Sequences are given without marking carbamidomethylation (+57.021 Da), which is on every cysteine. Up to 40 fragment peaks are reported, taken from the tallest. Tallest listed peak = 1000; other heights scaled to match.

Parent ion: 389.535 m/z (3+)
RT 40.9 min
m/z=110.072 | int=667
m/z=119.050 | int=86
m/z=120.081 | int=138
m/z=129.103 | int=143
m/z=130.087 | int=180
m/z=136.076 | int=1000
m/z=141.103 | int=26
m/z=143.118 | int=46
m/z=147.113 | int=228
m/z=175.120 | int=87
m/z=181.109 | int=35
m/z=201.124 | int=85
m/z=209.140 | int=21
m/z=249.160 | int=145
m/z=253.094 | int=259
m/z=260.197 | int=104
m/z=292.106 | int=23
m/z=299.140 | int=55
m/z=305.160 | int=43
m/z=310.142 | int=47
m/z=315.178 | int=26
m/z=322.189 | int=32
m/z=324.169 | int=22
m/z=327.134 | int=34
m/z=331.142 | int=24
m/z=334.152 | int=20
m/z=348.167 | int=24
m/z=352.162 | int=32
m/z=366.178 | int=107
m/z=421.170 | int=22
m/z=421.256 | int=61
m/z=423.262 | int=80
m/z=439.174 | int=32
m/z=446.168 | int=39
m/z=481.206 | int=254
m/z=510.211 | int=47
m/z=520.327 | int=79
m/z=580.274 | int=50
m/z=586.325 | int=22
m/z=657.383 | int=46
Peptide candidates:
- HDWAHVVFR (0.99)
Molecular formula: C55H75N17O12
Calculated monoisotopic mass: 1165.5781 Da
Backbone bonds with an ion: 7 of 8
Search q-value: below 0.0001
From protein: Uncharacterized protein (FUT82_14265, A0A0B7GWS4)
Protein positions: 171-179
Peak identities: y1 (175.120), y2 (322.189), y3 (421.256), y4 (520.327), y5 (657.383), b2 (253.094), b3 (439.174), b4 (510.211), y2-NH3 (305.160), Imm-H (110.072), Imm-F (120.081)
Another precursor seems to contribute: DIHDVYYIK/3 at m/z 389.20, with y1 (147.113), y2 (260.197), b3 (366.178), y3 (423.262), b4 (481.206), b5 (580.274), y4 (586.325)

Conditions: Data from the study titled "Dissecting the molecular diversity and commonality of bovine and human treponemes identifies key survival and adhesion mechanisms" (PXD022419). Sample details: material: cell pellet. Enzyme used for proteolysis: trypsin. The measurements were made on Q Exactive.